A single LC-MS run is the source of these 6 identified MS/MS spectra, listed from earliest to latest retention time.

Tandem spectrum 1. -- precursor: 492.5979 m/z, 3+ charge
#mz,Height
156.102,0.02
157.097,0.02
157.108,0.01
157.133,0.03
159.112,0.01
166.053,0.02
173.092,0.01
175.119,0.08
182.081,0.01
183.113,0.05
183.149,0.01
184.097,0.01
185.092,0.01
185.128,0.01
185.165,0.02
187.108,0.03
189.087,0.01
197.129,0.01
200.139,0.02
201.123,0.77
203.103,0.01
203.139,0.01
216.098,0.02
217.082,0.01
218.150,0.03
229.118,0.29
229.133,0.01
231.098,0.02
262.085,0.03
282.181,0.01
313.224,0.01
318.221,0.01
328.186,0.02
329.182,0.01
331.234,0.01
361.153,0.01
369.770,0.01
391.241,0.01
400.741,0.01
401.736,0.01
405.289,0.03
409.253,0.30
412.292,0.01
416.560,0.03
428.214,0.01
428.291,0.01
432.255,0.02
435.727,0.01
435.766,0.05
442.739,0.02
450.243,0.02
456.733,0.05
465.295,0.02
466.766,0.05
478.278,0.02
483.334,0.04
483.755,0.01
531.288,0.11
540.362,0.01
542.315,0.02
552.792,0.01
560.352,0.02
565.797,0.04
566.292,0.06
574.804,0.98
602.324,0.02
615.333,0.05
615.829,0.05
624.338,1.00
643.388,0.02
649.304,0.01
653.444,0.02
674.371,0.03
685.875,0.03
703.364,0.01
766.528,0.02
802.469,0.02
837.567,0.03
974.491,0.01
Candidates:
1. DLVSEDTRKGTVR [0.99]
From protein: Nuclear protein localization protein 4 homolog (NPLOC4, Q8TAT6); Order not fixed by the main ion series: D1-L2, T7-R8, G10-V12
Fragment ions:
| m/z | ion |
|---|---|
| 157.108 | y1-H2O |
| 159.112 | internal VS-CO |
| 175.119 | y1 |
| 187.108 | internal VS |
| 189.087 | internal SE-CO |
| 201.123 | a2 |
| 217.082 | internal SE |
| 229.118 | b2 |
| 328.186 | b3 |
| 400.741 | y7-NH3^2 |
| 409.253 | y7^2 |
| 416.560 | y11^3 |
| 432.255 | y4 |
| 466.766 | y8^2 |
| 531.288 | y9^2 |
| 560.352 | y5 |
| 565.797 | y10-H2O^2 |
| 566.292 | y10-NH3^2 |
| 574.804 | y10^2 |
| 615.333 | y11-H2O^2 |
| 615.829 | y11-NH3^2 |
| 624.338 | y11^2 |

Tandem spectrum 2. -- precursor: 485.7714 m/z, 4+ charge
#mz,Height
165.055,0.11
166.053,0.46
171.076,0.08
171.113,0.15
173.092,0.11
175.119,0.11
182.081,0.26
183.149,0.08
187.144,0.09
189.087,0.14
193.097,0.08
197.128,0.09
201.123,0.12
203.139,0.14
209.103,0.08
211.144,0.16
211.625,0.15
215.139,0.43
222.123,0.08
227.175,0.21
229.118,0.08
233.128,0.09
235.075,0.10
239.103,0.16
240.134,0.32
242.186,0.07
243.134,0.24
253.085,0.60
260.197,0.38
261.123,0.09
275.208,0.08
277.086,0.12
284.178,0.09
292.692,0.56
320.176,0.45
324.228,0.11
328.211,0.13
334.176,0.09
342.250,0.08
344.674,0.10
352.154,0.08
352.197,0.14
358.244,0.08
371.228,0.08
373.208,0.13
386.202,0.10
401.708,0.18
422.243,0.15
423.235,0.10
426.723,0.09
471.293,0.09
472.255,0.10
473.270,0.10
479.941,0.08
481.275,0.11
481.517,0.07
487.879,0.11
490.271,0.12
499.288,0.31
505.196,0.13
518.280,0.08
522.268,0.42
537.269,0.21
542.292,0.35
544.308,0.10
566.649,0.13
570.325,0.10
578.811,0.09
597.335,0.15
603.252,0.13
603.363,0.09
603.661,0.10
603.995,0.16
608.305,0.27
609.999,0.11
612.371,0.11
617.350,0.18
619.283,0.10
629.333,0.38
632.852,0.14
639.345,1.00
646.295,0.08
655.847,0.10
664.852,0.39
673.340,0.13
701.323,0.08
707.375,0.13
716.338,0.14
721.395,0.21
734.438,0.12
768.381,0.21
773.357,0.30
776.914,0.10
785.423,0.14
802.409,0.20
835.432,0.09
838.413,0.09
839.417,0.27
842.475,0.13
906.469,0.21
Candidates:
1. LEKQIATLHAQVADM[Oxidation]KK [0.99]
From protein: Myosin-9 (MYH9, P35579); Order not fixed by the main ion series: L1-E2
Fragment ions:
| m/z | ion |
|---|---|
| 211.625 | y3^2 |
| 215.139 | a2 |
| 243.134 | b2 |
| 275.208 | y2 |
| 352.197 | internal TLH |
| 358.244 | y3-CH4SO |
| 371.228 | b3 |
| 386.202 | internal EKQ |
| 422.243 | y3 |
| 423.235 | internal ATLH |
| 471.293 | a4 |
| 473.270 | y4-CH4SO |
| 481.517 | p-NH3^4 |
| 490.271 | y9-CH4SO^2 |
| 499.288 | b4 |
| 522.268 | y9^2 |
| 537.269 | y4 |
| 544.308 | y5-CH4SO |
| 566.649 | y15^3 |
| 578.811 | y10^2 |
| 597.335 | y11-CH4SO^2 |
| 608.305 | y5 |
| 612.371 | b5 |
| 617.350 | b11^2 |
| 629.333 | y11^2 |
| 632.852 | y12-CH4SO^2 |
| 655.847 | y12-H2O^2 |
| 664.852 | y12^2 |
| 707.375 | y6 |
| 721.395 | y13^2 |
| 776.914 | y14-NH3^2 |
| 785.423 | y14^2 |
| 835.432 | y7 |
| 842.475 | y8-CH4SO |
| 906.469 | y8 |

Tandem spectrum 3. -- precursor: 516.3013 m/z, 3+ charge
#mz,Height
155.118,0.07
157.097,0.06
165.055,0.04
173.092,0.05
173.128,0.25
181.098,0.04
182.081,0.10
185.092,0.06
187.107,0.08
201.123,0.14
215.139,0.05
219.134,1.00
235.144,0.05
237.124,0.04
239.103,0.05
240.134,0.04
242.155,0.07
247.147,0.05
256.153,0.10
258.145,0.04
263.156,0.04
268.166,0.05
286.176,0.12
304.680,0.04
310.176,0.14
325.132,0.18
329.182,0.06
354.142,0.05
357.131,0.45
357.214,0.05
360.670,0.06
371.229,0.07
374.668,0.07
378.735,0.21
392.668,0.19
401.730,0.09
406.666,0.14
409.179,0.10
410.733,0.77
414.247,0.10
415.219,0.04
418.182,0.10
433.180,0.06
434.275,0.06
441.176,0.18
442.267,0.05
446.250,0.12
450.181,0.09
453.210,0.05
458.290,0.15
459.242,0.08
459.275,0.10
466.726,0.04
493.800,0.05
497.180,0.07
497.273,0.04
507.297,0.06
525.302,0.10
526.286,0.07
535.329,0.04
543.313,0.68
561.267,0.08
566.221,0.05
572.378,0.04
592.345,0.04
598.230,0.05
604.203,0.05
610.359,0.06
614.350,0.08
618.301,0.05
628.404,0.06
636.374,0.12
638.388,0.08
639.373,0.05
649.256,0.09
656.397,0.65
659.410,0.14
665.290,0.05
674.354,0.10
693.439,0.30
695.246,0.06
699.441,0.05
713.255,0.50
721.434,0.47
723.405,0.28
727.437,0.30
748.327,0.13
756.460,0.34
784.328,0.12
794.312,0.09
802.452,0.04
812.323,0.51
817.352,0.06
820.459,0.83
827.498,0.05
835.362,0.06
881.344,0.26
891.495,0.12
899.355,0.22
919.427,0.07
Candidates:
1. KEITALAPSTM[Oxidation]KIK [0.99]
Order not fixed by the main ion series: K1-E2, T4-A5, M11-K14
Fragment ions:
| m/z | ion |
|---|---|
| 240.134 | b2-H2O |
| 258.145 | b2 |
| 263.156 | b5-H2O^2 |
| 268.166 | y4^2 |
| 286.176 | internal ITA |
| 310.176 | y5-NH3^2 |
| 357.214 | internal TALA |
| 371.229 | b3 |
| 378.735 | y7-CH4SO^2 |
| 401.730 | y7-H2O^2 |
| 410.733 | y7^2 |
| 415.219 | internal EITA |
| 446.250 | y8^2 |
| 525.302 | b5-H2O |
| 526.286 | b5-NH3 |
| 535.329 | y4 |
| 543.313 | b5 |
| 561.267 | internal PSTM[Oxidation]K |
| 572.378 | y5-CH4SO |
| 628.404 | a6 |
| 636.374 | y5 |
| 638.388 | b6-H2O |
| 639.373 | b6-NH3 |
| 656.397 | b6 |
| 659.410 | y6-CH4SO |
| 674.354 | internal PSTM[Oxidation]KI |
| 699.441 | a7 |
| 723.405 | y6 |
| 727.437 | b7 |
| 756.460 | y7-CH4SO |
| 802.452 | y7-H2O |
| 820.459 | y7 |
| 827.498 | y8-CH4SO |
| 891.495 | y8 |

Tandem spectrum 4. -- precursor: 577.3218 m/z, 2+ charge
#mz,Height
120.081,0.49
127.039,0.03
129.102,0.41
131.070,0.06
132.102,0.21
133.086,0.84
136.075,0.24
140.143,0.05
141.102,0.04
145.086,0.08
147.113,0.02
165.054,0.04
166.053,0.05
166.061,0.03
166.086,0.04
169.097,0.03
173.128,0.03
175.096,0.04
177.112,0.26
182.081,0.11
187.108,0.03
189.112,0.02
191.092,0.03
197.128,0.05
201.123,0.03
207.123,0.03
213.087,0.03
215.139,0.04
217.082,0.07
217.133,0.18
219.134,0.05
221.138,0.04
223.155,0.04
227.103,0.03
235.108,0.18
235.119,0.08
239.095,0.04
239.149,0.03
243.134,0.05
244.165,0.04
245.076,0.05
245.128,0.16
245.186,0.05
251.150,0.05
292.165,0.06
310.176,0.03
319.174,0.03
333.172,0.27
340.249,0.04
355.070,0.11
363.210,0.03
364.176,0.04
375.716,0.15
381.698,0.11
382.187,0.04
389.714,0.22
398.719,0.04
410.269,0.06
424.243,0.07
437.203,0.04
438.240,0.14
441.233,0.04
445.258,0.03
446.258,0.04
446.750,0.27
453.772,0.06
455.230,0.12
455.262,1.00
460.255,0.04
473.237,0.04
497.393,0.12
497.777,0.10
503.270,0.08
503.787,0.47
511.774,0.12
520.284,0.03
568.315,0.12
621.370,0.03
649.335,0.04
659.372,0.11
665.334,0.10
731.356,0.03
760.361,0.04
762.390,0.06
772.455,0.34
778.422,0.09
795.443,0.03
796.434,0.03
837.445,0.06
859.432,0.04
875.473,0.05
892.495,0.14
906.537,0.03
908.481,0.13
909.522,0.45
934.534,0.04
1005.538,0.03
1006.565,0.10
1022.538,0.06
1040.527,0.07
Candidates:
1. FPHLREEIL [0.99]
From protein: Rab3 GTPase-activating protein non-catalytic subunit (RAB3GAP2, Q9H2M9); Order not fixed by the main ion series: none
Fragment ions:
| m/z | ion |
|---|---|
| 120.081 | immonium F |
| 132.102 | y1 |
| 207.123 | internal PH-CO |
| 215.139 | internal EI-CO |
| 217.133 | a2 |
| 223.155 | internal HL-CO |
| 235.119 | internal PH |
| 243.134 | internal EI |
| 245.128 | b2 |
| 245.186 | y2 |
| 251.150 | internal HL |
| 364.176 | b3-H2O |
| 382.187 | b3 |
| 446.258 | y7-H2O^2 |
| 446.750 | y7-NH3^2 |
| 455.230 | b7^2 |
| 455.262 | y7^2 |
| 503.270 | y4 |
| 503.787 | y8^2 |
| 511.774 | b8^2 |
| 568.315 | p-H2O^2 |
| 659.372 | y5 |
| 762.390 | internal PHLREE |
| 772.455 | y6 |
| 892.495 | y7-NH3 |
| 909.522 | y7 |
| 1006.565 | y8 |
| 1022.538 | b8 |

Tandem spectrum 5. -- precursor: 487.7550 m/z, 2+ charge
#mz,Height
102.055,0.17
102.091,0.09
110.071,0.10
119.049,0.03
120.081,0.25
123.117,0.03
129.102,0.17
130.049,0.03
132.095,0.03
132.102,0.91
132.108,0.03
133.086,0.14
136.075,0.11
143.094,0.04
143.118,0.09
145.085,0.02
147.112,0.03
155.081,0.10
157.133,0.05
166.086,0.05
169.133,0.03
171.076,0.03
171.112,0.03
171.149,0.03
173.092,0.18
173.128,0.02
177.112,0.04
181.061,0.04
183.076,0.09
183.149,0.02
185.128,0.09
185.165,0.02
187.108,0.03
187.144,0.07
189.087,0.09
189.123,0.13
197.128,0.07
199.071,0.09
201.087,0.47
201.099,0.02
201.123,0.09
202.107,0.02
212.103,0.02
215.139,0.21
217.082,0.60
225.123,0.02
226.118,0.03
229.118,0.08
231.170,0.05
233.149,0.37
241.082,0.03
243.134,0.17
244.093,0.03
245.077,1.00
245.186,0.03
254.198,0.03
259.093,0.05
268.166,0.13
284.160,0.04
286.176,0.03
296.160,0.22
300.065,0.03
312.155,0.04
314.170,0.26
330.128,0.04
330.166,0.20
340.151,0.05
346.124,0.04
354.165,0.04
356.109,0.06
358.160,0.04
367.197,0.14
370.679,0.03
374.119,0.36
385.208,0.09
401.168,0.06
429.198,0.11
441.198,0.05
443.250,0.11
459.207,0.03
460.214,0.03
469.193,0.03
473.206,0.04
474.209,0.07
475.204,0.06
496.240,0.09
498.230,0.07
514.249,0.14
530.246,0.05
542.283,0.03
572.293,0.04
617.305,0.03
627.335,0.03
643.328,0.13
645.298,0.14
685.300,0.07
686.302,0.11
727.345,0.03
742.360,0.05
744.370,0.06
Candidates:
1. EAIAELDTL [0.98]
Order not fixed by the main ion series: E1-A2
Fragment ions:
| m/z | ion |
|---|---|
| 102.055 | a1 |
| 132.102 | y1 |
| 173.092 | a2 |
| 183.076 | b2-H2O |
| 201.087 | b2 |
| 215.139 | y2-H2O |
| 233.149 | y2 |
| 286.176 | a3 |
| 296.160 | b3-H2O |
| 314.170 | b3 |
| 330.166 | y3-H2O |
| 340.151 | internal ELD-H2O |
| 358.160 | internal ELD |
| 367.197 | b4-H2O |
| 385.208 | b4 |
| 429.198 | internal AELD |
| 443.250 | y4-H2O |
| 459.207 | internal ELDT |
| 496.240 | b5-H2O |
| 514.249 | b5 |
| 572.293 | y5-H2O |
| 627.335 | b6 |
| 643.328 | y6-H2O |
| 742.360 | b7 |

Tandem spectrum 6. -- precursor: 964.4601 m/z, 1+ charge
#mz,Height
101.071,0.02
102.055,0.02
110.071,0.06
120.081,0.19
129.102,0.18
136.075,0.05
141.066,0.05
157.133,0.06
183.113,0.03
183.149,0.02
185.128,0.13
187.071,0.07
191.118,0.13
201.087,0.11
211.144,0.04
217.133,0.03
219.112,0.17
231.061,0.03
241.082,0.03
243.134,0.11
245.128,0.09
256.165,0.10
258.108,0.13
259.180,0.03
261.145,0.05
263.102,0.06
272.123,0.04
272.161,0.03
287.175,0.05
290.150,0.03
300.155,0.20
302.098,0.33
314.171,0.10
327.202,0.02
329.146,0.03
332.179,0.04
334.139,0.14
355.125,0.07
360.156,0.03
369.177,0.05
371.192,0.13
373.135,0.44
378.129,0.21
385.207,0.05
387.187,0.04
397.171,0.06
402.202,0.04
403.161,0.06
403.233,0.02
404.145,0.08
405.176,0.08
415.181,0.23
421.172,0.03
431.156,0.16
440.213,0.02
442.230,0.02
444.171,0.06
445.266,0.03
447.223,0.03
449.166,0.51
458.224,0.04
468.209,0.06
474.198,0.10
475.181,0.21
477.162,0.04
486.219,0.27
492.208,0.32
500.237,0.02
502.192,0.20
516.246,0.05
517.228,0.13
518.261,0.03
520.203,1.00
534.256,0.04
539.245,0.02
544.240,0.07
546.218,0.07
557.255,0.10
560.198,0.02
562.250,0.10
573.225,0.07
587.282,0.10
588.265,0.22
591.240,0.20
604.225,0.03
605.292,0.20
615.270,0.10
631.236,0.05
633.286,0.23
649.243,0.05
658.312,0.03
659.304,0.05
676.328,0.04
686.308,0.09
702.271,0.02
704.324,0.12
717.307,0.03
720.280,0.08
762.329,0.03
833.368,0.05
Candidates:
1. AFDDAIAEL [0.95]
Order not fixed by the main ion series: A1-F2
Fragment ions:
| m/z | ion |
|---|---|
| 102.055 | immonium E |
| 120.081 | immonium F |
| 191.118 | a2 |
| 219.112 | b2 |
| 243.134 | y2-H2O |
| 256.165 | internal AIA |
| 261.145 | y2 |
| 300.155 | internal DAI |
| 302.098 | internal DDA |
| 314.171 | y3-H2O |
| 332.179 | y3 |
| 334.139 | b3 |
| 371.192 | internal DAIA |
| 378.129 | internal FDD |
| 385.207 | internal AIAE |
| 415.181 | internal DDAI |
| 421.172 | a4 |
| 431.156 | b4-H2O |
| 445.266 | y4 |
| 449.166 | b4 |
| 492.208 | a5 |
| 502.192 | b5-H2O |
| 520.203 | b5 |
| 605.292 | a6 |
| 633.286 | b6 |
| 676.328 | a7 |
| 686.308 | b7-H2O |
| 704.324 | b7 |
| 833.368 | b8 |

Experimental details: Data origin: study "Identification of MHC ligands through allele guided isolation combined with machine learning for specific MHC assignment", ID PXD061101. The sample material stems from Homo sapiens. Conditions of this sample: strain: LP-1; material: cell line MHC class I immunopeptides; extract: sequential acetonitrile elution (mix). Prep note: protease digestion skipped. Instrument and fragmentation method: Q Exactive, HCD.